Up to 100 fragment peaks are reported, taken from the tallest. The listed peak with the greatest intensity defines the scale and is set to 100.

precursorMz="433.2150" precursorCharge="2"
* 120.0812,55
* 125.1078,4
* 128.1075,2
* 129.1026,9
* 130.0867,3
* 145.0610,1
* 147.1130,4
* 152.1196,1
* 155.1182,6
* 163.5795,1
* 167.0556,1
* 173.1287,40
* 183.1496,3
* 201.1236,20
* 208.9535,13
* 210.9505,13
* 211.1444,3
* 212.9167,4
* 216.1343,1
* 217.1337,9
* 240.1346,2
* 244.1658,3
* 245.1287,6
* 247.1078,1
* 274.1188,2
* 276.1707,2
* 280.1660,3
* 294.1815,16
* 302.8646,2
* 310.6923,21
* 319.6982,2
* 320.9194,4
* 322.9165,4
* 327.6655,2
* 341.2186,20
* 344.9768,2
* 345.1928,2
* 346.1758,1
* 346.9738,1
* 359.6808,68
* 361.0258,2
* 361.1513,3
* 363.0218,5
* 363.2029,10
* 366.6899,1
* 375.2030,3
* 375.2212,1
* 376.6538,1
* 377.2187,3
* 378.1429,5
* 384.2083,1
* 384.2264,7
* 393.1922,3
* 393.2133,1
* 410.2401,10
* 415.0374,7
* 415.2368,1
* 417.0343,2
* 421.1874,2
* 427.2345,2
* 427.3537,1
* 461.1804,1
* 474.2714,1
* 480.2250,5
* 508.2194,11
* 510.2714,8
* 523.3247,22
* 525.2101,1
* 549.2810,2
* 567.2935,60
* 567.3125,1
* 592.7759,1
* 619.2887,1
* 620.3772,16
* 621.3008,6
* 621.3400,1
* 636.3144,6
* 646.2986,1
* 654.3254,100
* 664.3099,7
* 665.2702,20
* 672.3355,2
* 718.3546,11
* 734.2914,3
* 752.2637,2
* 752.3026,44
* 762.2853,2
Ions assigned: 147.1130 [y1 +K]; 244.1658 [y2 +P]; 341.2186 [y3 +P]; 508.2194 [y4 +S[+79.9663]]; 621.3008 [y5 +L]; 718.3546 [y6 +P]; 359.6808 [y6^2]; 245.1287 [b2 +FP]; 525.2101 [b4 +LS[+79.9663]]; 129.1026 [y1-H2O]; 130.0867 [y1-NH3]; 410.2401 [y4-H3PO4]; 523.3247 [y5-H3PO4]; 620.3772 [y6-H3PO4]; 310.6923 [y6-H3PO4^2]; 427.2345 [b4-H3PO4]; 621.3400 [b6-H3PO4]; 217.1337 [a2]; 384.2264 [precursor-H3PO4^2]; 378.1429 [int. PLS[+79.9663]]; 120.0812 [imm F]
First choice: FPLS[+79.9663]PPK (very strong, 99%)
Elemental formula: C39H61N8O12P
Precursor error: +0.9 ppm
Matched intensity: 38%
Bond coverage: 6 of 6
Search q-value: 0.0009
Protein match: Stathmin (STMN1, P16949)
Species: Homo sapiens
Observed mass: 864.415 Da
Order not shown by the fragments: none

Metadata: Sample organism: Homo sapiens. Sample details: material: brain tissue, entorhinal cortex; clinical group: Alzheimer's disease (Braak stage III-IV); extract: Fe(III)-IMAC phosphopeptide enrichment. Protease for the digest: trypsin. Fragment spectra were generated by HCD and measured on Q Exactive HF.